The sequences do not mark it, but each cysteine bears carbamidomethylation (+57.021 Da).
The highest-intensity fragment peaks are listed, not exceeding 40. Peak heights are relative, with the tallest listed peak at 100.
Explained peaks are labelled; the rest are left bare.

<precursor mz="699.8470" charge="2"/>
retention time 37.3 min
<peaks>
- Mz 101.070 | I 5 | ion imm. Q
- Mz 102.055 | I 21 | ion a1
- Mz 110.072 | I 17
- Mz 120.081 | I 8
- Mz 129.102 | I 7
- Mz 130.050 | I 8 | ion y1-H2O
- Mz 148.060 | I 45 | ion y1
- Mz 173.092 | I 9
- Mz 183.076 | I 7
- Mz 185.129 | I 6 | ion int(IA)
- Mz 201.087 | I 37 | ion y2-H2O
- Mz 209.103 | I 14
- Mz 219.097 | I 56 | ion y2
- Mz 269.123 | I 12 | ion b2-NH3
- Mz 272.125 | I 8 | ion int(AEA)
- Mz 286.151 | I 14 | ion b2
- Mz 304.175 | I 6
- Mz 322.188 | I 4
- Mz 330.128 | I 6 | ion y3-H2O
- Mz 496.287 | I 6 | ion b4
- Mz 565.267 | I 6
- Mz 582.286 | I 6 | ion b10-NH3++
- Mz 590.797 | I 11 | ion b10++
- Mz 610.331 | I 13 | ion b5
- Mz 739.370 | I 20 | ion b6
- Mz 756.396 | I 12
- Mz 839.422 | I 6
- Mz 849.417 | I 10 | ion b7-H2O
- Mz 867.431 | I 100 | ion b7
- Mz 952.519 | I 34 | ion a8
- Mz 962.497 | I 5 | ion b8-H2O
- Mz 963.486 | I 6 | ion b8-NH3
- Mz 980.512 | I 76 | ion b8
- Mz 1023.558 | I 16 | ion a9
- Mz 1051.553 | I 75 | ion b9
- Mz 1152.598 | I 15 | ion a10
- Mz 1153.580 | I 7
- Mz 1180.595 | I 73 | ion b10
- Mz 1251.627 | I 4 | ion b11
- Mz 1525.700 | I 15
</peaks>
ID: ERPLNEQIAEAE - 99%
Modifications: none; Precursor mass error: +0.6 ppm; Bond coverage: 9 of 11; Precursor neutral mass: 1397.679 Da; Order not fixed by the main ion series: E1-R2, P3-L4

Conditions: The study's record names Homo sapiens and Mus musculus. The peptides were analyzed without enzymatic digestion. For these measurements the instrument was Q Exactive.